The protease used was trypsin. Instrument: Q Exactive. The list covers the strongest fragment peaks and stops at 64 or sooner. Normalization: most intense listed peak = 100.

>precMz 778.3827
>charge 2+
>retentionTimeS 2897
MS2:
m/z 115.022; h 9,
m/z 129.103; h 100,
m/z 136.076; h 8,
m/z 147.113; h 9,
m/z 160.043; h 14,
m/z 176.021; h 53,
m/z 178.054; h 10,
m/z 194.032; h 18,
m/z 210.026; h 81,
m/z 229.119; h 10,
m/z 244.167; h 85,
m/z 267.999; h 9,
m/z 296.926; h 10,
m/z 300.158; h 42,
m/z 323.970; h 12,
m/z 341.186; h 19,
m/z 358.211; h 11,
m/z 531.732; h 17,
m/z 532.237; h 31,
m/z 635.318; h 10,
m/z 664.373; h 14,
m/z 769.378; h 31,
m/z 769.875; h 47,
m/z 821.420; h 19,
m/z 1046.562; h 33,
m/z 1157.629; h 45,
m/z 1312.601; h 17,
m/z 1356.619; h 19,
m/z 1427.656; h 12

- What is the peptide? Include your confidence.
  KASGNNYSVYNNPK (prob. 0.99)

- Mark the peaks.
  129.103 = y1-H2O, 136.076 = imm. Y, 147.113 = y1, 244.167 = y2, 341.186 = y3-NH3, 358.211 = y3, 635.318 = y5, 769.378 = p-H2O++, 769.875 = p-NH3++, 821.420 = y7, 1312.601 = b12, 1356.619 = y12, 1427.656 = y13

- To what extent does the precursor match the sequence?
  Calc. m/z 778.3786, error +5.3 ppm.